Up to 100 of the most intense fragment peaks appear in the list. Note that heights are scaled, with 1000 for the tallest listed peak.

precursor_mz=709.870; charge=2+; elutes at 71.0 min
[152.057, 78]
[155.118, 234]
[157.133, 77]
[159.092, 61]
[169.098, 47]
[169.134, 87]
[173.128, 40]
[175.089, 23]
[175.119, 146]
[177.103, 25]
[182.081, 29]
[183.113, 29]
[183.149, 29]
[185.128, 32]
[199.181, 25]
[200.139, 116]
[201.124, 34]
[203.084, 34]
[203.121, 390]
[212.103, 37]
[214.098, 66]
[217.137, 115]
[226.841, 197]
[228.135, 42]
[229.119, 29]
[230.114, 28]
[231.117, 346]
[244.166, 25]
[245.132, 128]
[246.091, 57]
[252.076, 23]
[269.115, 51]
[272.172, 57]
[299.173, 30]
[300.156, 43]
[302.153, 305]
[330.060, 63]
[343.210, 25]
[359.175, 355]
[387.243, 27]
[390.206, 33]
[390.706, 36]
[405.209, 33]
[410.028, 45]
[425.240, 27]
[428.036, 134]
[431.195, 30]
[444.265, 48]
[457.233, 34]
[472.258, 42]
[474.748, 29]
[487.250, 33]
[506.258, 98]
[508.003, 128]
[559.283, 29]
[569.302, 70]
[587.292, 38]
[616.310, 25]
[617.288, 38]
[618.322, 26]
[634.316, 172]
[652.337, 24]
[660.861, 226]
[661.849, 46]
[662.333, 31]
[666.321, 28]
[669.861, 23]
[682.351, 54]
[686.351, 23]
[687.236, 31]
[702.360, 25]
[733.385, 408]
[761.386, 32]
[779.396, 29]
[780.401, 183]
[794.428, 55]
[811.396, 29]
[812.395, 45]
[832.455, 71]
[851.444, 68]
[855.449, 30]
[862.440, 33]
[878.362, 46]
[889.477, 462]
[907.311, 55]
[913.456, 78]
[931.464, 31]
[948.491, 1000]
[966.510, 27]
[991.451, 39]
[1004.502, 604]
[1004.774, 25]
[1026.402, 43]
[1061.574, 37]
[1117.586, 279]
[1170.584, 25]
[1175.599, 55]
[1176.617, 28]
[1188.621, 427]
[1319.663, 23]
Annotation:
mz,ion
157.13,int AL-CO
175.09,int MA-CO
175.12,y1
185.13,int AL
200.14,int VQ-CO
201.12,int LD-CO
203.08,int MA
203.12,a2
212.10,int QT-H2O
228.14,int VQ
229.12,int LD
230.11,int QT
231.12,b2
300.16,int ALD
302.15,b3
405.21,y3
431.20,int MALD
506.26,y4
587.29,b6
616.31,y5-H2O
617.29,y5-NH3
634.32,y5
686.35,b7
733.39,y6
832.46,y7
889.48,y8
1004.50,y9
1117.59,y10
1188.62,y11
1319.66,y12
Shortlist:
1) VMALDGVVQTTER	0.99
Mods: none; Elemental formula: C59H103N17O21S; Share of listed intensity explained: 46%; Bond coverage: 11 of 12; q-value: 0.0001; From protein: Polyamine aminopropyltransferase (speE, P66834); Residues: 46-58; Taxon: Escherichia coli; Precursor neutral mass: 1417.725 Da; Order not shown by the fragments: T11-E12

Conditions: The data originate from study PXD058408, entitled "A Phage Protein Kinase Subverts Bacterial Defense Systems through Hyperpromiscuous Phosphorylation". The biological material was derived from Escherichia coli. The study asks how the T7 phage kinase (T7K, gene 0.7) counteracts bacterial defences, using phosphoproteomics of E. coli infected with wild-type T7 and kinase mutants, other phages, or carrying defence systems. The design includes uninfected controls, kinase knockout and catalytic-dead T7 mutants, time courses, and three biological replicates per infection state. The sample: material: cells. Digestion of the proteins employed trypsin. Precursor fragmentation: HCD.